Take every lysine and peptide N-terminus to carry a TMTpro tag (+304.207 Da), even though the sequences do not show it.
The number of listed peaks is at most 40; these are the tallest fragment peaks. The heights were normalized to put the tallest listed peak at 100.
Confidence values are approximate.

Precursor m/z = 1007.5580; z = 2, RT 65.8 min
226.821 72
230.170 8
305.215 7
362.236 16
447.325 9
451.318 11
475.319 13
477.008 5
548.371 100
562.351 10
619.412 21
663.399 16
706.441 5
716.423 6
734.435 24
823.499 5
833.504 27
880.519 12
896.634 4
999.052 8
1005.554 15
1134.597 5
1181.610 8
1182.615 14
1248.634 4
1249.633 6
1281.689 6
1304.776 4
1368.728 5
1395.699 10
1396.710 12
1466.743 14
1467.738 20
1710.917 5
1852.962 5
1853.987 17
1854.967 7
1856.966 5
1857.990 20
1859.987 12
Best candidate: GLSTAVGDEGGFAPK
Confidence in the match: very strong
Chemical formula: C77[13C]14H146N18[15N]4O28
Error: -0.7 ppm
Explained intensity: 67%
Bonds covered: 13 of 14
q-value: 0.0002
Taxon: Bdellovibrio bacteriovorus
Precursor neutral mass: 2013.101 Da
Peak assignments: 451.318 [y1 +K], 548.371 [y2 +P], 619.412 [y3 +A], 823.499 [y5 +GF], 880.519 [y6 +G], 1181.610 [y9 +GDE], 362.236 [b1 +G], 475.319 [b2 +L], 562.351 [b3 +S], 663.399 [b4 +T], 734.435 [b5 +A], 833.504 [b6 +V], 1005.554 [b8 +GD], 1134.597 [b9 +E], 1248.634 [b11 +GG], 1395.699 [b12 +F], 1466.743 [b13 +A], 716.423 [b5-H2O], 447.325 [a2], 706.441 [a5], 999.052 [p-NH3²⁺], 305.215 [cleaved tag], 1249.633 [b11 13C], 1396.710 [b12 13C], 1467.738 [b13 13C]

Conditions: Taxon: Bdellovibrio bacteriovorus HD100. Sample details: strain: HD100 and K-12 MG1655; material: cell pellet; genotype: wild type; medium: Ca/HEPES buffer. Digestion enzyme: trypsin. Analysis was carried out on Orbitrap Fusion Lumos.